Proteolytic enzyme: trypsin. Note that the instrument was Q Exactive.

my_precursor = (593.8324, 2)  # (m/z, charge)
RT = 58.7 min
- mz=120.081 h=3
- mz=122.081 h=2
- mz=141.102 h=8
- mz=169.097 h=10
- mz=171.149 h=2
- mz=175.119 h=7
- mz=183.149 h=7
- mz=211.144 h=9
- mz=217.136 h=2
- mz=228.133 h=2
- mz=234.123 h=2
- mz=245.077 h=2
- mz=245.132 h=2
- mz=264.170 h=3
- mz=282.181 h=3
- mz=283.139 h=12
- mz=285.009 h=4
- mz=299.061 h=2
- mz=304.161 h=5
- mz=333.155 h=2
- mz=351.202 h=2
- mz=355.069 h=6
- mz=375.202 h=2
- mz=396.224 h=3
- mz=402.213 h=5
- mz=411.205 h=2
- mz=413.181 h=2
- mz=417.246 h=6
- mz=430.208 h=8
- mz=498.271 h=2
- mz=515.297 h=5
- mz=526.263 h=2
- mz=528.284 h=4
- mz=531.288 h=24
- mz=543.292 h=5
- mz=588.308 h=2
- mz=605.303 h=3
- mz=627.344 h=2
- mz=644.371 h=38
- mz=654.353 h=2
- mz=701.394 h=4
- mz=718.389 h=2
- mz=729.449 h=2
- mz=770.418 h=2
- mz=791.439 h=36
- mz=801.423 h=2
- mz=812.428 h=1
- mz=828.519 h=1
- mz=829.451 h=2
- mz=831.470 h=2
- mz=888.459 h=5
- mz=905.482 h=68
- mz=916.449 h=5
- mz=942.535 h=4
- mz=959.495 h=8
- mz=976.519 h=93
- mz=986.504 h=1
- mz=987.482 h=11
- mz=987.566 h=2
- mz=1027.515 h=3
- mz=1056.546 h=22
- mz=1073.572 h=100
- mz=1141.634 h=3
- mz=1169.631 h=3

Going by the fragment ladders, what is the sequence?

The precursor has m/z 593.8324 and charge 2+, which gives a neutral mass of 1185.650 Da.

Take water plus a proton (19.018) as the start and read the y series from the C-terminus:
y1 175.119: +156.101 = R
y2 304.161: +129.042 = E
y3 417.246: +113.085 = L/I
y4 531.288: +114.042 = N
y5 644.371: +113.083 = L/I
y6 791.439: +147.068 = F
y7 905.482: +114.043 = N
y8 976.519: +71.037 = A
y9 1073.572: +97.053 = P
Gap between the last y ion and the whole peptide (MH+): 113.09 = L/I

b ladder, starting at 1.007 for a proton, read from the N-terminus:
b2 211.144: +210.137 = perhaps L/I + P (order unknown)
b3 282.181: +71.037 = A
b4 396.224: +114.043 = N
b5 543.292: +147.068 = F
b7 770.418: +227.126 = perhaps A + R, or L/I + N, or Q + V (order unknown)
What is left from the last b ion to MH+ less water: 398.23 = an open gap

The peptide assignment is LPANFLNLER, for which the calculated mass is 1185.651 Da. The mass differences alone cannot distinguish L from I.

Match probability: 99%
What each peak is: 120.081 Imm-F | 141.102 int(PA-CO) | 169.097 int(PA) | 175.119 y1 | 183.149 a2 | 211.144 b2 | 228.133 int(LN) | 264.170 b3-H2O | 282.181 b3 | 283.139 int(PAN) | 304.161 y2 | 333.155 int(ANF) | 375.202 int(NFL) | 396.224 b4 | 417.246 y3 | 430.208 int(PANF) | 515.297 a5 | 526.263 b5-NH3 | 528.284 y9-H2O++ | 531.288 y4 | 543.292 b5 | 627.344 y5-NH3 | 644.371 y5 | 770.418 b7 | 791.439 y6 | 888.459 y7-NH3 | 905.482 y7 | 959.495 y8-NH3 | 976.519 y8 | 1056.546 y9-NH3 | 1073.572 y9